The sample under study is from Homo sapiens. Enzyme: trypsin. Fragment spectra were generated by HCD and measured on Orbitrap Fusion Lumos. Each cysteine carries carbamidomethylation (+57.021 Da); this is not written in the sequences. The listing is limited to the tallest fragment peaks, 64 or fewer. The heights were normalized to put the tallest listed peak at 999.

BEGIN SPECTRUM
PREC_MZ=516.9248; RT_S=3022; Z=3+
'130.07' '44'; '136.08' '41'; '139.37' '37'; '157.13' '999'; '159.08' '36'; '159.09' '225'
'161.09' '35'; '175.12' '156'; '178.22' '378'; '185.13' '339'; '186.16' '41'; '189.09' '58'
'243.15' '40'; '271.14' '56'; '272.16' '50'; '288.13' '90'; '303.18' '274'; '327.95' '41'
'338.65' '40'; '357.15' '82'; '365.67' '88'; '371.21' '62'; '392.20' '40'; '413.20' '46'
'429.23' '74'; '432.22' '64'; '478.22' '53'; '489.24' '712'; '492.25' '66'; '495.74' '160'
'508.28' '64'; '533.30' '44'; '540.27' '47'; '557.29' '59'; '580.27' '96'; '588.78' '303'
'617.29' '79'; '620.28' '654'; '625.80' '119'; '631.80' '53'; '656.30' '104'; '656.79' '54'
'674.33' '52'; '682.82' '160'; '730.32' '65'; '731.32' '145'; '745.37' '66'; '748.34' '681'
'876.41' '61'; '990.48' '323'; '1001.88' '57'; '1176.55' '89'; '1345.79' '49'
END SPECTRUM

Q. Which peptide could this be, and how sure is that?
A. {"ALSTWK[+114.0429]QMGEQR": "firm, 99%"}

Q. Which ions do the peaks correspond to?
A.
y1	175.12
y2	303.18
y3	432.22
y4	489.24
y5	620.28
y6	748.34
y7	990.48
y7^2+	495.74
y8^2+	588.78
y10^2+	682.82
b2	185.13
b3	272.16
y6-H2O	730.32
y6-NH3	731.32
y6-H2O^2+	365.67
y8-NH3^2+	580.27
a2	157.13
internal ST-CO	161.09
internal ST	189.09
internal TW	288.13
internal K[+114.0429]Q	371.21
internal WK[+114.0429]	429.23
internal WK[+114.0429]Q	557.29
immonium W	159.09

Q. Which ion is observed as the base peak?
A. m/z 157.13 = a2; the first 2 residues (AL), charge 1+, minus CO.